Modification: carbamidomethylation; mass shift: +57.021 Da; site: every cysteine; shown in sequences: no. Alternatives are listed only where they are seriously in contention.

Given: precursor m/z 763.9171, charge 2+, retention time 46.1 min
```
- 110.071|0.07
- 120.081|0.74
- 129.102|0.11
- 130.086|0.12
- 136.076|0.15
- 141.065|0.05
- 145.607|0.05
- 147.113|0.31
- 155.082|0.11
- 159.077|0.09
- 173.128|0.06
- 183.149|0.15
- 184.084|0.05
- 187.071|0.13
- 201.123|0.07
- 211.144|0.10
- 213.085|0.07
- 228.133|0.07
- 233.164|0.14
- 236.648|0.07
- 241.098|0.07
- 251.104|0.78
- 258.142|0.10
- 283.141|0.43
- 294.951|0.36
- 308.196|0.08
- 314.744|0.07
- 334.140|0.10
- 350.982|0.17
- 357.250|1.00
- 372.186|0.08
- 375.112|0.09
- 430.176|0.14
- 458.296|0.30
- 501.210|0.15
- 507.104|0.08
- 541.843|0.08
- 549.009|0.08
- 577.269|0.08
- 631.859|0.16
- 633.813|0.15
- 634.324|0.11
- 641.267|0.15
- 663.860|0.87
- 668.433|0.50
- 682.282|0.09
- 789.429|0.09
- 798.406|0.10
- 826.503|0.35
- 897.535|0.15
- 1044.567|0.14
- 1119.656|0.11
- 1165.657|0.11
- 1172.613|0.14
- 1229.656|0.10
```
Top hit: SLPGQM[Oxidation]AGTPITPLK (very strong)
PTMs: oxidation on M6; Formula: C67H115N17O21S; Calculated mass: 1525.8174 Da; Mass error: +1.5 ppm; Matched intensity: 49%; Species: Homo sapiens
Peak labels:
mz,ion
129.102,y1-H2O
130.086,y1-NH3
147.113,y1
173.128,a2
201.123,b2
283.141,internal PGQ
357.250,y3
430.176,internal PGQM[Oxidation]
458.296,y4
501.210,internal PGQM[Oxidation]A
631.859,y13-CH4SO++
663.860,y13++
668.433,y6
826.503,y8
897.535,y9
1044.567,y10
1165.657,y12-CH4SO
1229.656,y12

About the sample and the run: Taxonomy: Homo sapiens. These are HCD spectra.